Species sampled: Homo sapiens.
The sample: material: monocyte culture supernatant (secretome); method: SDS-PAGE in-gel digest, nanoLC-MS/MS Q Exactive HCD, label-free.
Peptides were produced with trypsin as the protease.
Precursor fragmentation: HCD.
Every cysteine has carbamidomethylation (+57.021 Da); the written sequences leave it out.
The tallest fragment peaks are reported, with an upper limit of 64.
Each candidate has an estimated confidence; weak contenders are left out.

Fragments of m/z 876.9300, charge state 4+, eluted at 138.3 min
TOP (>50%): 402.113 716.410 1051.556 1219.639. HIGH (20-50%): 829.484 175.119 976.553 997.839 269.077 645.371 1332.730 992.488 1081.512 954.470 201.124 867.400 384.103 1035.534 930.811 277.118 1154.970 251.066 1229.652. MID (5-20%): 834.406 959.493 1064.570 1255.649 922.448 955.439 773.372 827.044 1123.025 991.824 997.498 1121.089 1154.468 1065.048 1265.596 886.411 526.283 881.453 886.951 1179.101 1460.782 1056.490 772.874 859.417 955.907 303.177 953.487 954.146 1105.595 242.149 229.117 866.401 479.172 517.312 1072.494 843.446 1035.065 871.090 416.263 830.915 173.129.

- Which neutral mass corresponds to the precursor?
  The neutral mass is 3503.691 Da, from (m/z − 1.00728) × 4.

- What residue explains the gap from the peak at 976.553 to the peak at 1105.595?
  They sit 129.042 apart, and that matches glutamate (E) (residue mass 129.043).

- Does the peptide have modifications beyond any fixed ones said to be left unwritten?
  Yes. On the peptide: acetylation on the N-terminus.

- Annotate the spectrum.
    175.119 y_1 +R
  303.177 y_2 +Q
  416.263 y_3 +L
  517.312 y_4 +T
  645.371 y_5 +Q
  716.410 y_6 +A
  829.484 y_7 +L
  976.553 y_8 +F
  1105.595 y_9 +E
  1219.639 y_10 +N
  1332.730 y_11 +L
  1460.782 y_12 +Q
  1064.570 y_18²⁺
  1121.089 y_19²⁺ +L
  843.446 y_22³⁺ +ATD
  881.453 y_23³⁺ +N
  959.493 y_25³⁺ +SF
  997.498 y_26³⁺ +N
  402.113 b_3 +[Acetyl]-EDD
  867.400 b_15²⁺
  1255.649 y_22-H2O²⁺
  269.077 b_2-H2O
  384.103 b_3-H2O
  173.129 int. LS-CO
  201.124 int. LS
  229.117 int. DL
  242.149 int. QL
  277.118 int. EF
  997.839 y_26³⁺ M+1

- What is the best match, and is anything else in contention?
  [Acetyl]-EDDLNSFNATDLKDLSSHQLNEFLAQTLQR
Chance of being right: 0.99

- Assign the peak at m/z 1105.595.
  The ion y_9 gives the peak at m/z 1105.595; it corresponds to the last 9 residues (EFLAQTLQR), charge 1+.